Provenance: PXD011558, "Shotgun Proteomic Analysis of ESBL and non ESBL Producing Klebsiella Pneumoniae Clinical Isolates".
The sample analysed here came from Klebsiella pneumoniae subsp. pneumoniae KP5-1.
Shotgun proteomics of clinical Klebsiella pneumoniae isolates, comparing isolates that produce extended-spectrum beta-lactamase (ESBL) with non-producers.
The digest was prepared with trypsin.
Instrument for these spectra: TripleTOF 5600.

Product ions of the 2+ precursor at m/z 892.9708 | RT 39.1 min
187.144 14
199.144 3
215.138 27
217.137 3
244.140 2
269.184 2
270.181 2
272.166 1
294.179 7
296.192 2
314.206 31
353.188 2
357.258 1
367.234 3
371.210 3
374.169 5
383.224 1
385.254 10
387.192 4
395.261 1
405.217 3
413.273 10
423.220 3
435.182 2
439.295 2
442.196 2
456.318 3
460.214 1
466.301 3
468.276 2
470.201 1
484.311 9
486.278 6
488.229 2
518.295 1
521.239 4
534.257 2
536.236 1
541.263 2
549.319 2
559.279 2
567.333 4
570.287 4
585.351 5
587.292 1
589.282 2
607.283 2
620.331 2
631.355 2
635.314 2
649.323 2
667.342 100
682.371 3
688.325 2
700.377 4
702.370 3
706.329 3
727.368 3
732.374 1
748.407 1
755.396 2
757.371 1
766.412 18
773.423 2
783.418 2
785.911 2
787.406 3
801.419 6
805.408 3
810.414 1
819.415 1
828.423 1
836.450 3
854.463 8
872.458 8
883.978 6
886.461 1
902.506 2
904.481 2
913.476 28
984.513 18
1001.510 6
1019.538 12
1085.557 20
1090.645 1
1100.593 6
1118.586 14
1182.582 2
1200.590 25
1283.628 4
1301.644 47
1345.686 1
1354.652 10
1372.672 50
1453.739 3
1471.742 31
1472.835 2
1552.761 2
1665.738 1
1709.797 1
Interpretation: TLVVATDTAFVPFEFK (99%)
Calculated monoisotopic mass: 1783.9396 Da
Error: -7.1 ppm
Intensity explained: 83%
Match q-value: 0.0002
Precursor neutral mass: 1783.927 Da
What each peak is: a2 at 187.144, internal-VV at 199.144, b2 at 215.138, internal-VVA at 270.181, y2 at 294.179, b3-H2O at 296.192, b3 at 314.206, internal-PFE at 374.169, b4-H2O at 395.261, y3-H2O at 405.217, b4 at 413.273, y3 at 423.220, internal-DTAF at 435.182, a5 at 456.318, b5-H2O at 466.301, b5 at 484.311, internal-PFEF at 521.239, y4 at 570.287, b6 at 585.351, y5-H2O at 649.323, y5 at 667.342, b7-H2O at 682.371, b7 at 700.377, y13-H2O(2+) at 727.368, y6-H2O at 748.407, y6 at 766.412, b8-H2O at 783.418, y14(2+) at 785.911, b8 at 801.419, b9-H2O at 854.463, b9 at 872.458, p-H2O(2+) at 883.978, y7 at 913.476, y8 at 984.513, b10-H2O at 1001.510, b10 at 1019.538, y9 at 1085.557, b11-H2O at 1100.593, b11 at 1118.586, y10-H2O at 1182.582, y10 at 1200.590, y11-H2O at 1283.628, y11 at 1301.644, y12-H2O at 1354.652, y12 at 1372.672, y13-H2O at 1453.739, y13 at 1471.742